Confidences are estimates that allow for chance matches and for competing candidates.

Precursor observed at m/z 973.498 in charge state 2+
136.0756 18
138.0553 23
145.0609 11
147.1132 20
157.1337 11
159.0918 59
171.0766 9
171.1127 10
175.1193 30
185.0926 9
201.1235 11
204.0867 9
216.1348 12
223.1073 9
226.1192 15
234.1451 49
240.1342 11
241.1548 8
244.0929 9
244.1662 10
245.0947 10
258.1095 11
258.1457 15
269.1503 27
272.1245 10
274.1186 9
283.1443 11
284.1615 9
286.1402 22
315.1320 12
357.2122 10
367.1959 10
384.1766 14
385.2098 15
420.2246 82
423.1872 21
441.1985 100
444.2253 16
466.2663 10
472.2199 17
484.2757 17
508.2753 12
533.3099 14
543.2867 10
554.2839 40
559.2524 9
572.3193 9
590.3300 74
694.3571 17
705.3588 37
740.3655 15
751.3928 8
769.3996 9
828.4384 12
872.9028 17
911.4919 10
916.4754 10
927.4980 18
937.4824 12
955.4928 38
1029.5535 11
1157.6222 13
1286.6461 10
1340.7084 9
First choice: ALQEAM(+15.99)EQLEQLELER
Certainty: 90%
Modifications: oxidation on M6
Formula: C81H136N22O31S
Monoisotopic mass: 1944.9463 Da
Backbone bonds with an ion: 5 of 15
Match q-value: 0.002
Organism: Felis catus
Order not shown by the fragments: A1-M6, E10-E15
Peak labels:
y1	175.1193
y14-17^2+	872.9028
y9	1157.6222
a2	157.1337
y8	1029.5535
y7	916.4754
y10	1286.6461

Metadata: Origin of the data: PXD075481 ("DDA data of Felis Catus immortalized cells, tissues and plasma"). Sample from Felis catus. Experimental condition: material: brain tissue; health: healthy. The proteins were cleaved with trypsin. Precursors were fragmented using HCD; instrument: Q Exactive HF.